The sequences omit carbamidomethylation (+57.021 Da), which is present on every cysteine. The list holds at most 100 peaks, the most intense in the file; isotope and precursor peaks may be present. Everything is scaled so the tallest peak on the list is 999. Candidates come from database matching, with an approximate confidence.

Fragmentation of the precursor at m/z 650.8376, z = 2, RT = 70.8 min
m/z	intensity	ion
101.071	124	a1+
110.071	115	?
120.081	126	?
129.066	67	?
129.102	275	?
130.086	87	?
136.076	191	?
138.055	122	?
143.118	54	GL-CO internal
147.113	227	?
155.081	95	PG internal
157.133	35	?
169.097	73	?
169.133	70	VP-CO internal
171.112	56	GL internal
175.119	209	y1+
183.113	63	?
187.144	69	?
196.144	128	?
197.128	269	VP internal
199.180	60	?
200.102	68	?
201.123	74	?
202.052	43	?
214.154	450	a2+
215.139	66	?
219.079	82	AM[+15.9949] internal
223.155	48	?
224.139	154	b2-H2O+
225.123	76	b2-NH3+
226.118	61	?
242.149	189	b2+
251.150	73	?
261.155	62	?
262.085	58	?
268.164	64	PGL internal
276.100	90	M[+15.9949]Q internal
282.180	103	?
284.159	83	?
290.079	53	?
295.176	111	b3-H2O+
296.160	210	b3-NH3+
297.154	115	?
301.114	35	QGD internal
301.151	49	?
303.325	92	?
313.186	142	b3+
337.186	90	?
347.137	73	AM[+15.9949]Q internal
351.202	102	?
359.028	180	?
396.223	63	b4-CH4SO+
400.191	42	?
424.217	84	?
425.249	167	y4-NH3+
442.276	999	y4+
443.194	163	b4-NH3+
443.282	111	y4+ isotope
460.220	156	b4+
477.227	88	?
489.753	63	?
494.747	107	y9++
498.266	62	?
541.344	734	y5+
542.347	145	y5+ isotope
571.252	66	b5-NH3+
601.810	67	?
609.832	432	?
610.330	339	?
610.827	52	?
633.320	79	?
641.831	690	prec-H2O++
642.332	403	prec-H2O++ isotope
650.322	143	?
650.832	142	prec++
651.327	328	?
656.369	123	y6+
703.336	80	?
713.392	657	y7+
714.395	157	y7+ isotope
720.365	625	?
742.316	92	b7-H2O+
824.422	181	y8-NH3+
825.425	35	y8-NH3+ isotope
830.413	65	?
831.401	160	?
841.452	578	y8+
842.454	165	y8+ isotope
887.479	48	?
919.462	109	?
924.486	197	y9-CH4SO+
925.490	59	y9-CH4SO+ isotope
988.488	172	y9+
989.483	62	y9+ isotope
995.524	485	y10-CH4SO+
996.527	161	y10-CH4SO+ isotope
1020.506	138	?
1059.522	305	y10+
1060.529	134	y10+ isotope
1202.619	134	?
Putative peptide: QLAM[+15.9949]QGDVPGLR
Assignment confidence: 99%
Also possible: nothing close
PTMs: oxidation on M4; Mass error: +0.1 ppm; Bonds covered: 8 of 11; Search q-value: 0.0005; Neutral mass: 1299.661 Da; Order not fixed by the main ion series: Q1-L2, P9-L11

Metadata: Conditions of this sample: organism: microbial mat metagenome (Epsilon- and Gammaproteobacteria); material: filamentous microbial biofilm; setting: shallow-water marine gas vent, about 3 m depth; extract: total protein, Laemmli buffer and urea, in-gel trypsin digest; method: label-free nanoLC-MS/MS, C18, Q Exactive HF, data-dependent acquisition. Digestion was done with trypsin.